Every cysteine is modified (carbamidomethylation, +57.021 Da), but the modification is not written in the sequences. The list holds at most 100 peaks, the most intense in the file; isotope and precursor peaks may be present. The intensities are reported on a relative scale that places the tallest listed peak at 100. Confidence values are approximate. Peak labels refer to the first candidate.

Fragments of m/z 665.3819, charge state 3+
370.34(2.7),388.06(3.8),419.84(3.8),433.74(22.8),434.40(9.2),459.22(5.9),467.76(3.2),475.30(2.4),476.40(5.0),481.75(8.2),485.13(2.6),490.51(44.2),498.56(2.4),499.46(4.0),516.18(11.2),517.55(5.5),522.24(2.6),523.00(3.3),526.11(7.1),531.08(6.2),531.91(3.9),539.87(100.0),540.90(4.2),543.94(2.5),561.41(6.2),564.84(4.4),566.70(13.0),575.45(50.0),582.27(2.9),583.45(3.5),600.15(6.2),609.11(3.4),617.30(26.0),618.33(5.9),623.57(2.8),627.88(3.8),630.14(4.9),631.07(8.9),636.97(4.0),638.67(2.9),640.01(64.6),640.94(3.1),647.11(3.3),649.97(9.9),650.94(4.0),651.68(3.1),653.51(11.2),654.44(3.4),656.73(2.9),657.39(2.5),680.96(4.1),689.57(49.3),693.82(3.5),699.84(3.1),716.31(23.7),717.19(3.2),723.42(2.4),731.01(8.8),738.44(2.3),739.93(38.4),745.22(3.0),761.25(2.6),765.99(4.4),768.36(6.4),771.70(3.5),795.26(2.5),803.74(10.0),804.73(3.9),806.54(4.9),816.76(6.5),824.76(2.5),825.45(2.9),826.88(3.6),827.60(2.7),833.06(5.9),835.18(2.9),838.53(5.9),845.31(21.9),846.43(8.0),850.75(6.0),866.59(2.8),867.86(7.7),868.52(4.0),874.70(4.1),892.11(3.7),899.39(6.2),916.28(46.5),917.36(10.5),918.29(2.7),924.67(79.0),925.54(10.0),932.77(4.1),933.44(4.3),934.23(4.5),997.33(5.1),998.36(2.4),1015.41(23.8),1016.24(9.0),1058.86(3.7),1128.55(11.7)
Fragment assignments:
mz,ion
617.30,y5
716.31,y6 +V
845.31,y7 +E
916.28,y8 +A
1015.41,y9 +V
1128.55,y10 +L
433.74,b7(2+)
490.51,b8(2+) +L
539.87,b9(2+) +V
575.45,b10(2+) +A
640.01,b11(2+) +E
689.57,b12(2+) +V
924.67,b16(2+)
481.75,b8-NH3(2+) or b8-H2O(2+)
516.18,y4 or b4
566.70,b10-NH3(2+) or b10-H2O(2+)
731.01,b13-H2O(2+) or y13-H2O(2+)
739.93,y13(2+) or b13(2+)
803.74,b14(2+) or y14(2+)
618.33,y5+i
717.19,y6+i
846.43,y7+i
917.36,y8+i
1016.24,y9+i
Rank 1: KKMQHNVLVAEVTQQLK
How sure: 99%
Modified residues: none; Formula: C87H152N26O25S; Calculated monoisotopic mass: 1993.1143 Da; Mass error: +4.8 ppm; Backbone bonds with an ion: 7 of 16; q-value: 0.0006; Protein: Cullin-3 (CUL3, Q13618); Position in protein: 715-731; Taxon: Homo sapiens; Neutral mass: 1993.124 Da

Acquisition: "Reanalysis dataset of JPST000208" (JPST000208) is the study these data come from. This sample is of Homo sapiens origin. Recorded for this sample: material: cultured cells; health: colorectal cancer; mixed cell lines: SW480 (non-metastatic) and SW620 (metastatic). The protein sample was treated with trypsin for digestion. Analysis was carried out on LTQ Orbitrap Velos. The fragment scans are low resolution (about ±0.5 m/z).